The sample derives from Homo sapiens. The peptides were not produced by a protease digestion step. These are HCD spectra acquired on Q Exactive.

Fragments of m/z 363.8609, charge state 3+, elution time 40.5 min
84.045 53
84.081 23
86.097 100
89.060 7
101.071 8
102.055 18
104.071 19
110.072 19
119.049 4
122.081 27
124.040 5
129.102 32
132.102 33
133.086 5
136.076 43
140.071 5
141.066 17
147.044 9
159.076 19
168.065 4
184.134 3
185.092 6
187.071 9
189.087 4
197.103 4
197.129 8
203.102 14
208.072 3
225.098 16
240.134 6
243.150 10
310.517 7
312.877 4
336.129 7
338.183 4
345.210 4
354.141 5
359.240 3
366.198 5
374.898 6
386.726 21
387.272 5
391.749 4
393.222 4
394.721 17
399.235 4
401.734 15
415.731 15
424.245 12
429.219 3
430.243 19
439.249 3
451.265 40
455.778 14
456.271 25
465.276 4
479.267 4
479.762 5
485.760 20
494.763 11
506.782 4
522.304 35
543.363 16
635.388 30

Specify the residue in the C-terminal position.
The residue is leucine or isoleucine (L/I).

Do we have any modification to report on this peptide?
No, none.

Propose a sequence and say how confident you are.
- TESHIYRAL, 99%

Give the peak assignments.
84.045	E-H2O immonium
86.097	L/I immonium
102.055	E immonium
110.072	H immonium
132.102	y1
136.076	Y immonium
203.102	a2
336.129	int. ESH-H2O
338.183	int. SHI
354.141	int. ESH
359.240	y3
386.726	y6++
430.243	y7++
485.760	y8-H2O++
494.763	y8++
522.304	y4
635.388	y5

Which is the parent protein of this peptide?
Transmembrane reductase CYB561D2 (CYB561D2, O14569), residues 7 to 15.

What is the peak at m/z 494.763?
The peak at m/z 494.763 is y8++: the last 8 residues (ESHIYRAL), charge 2+.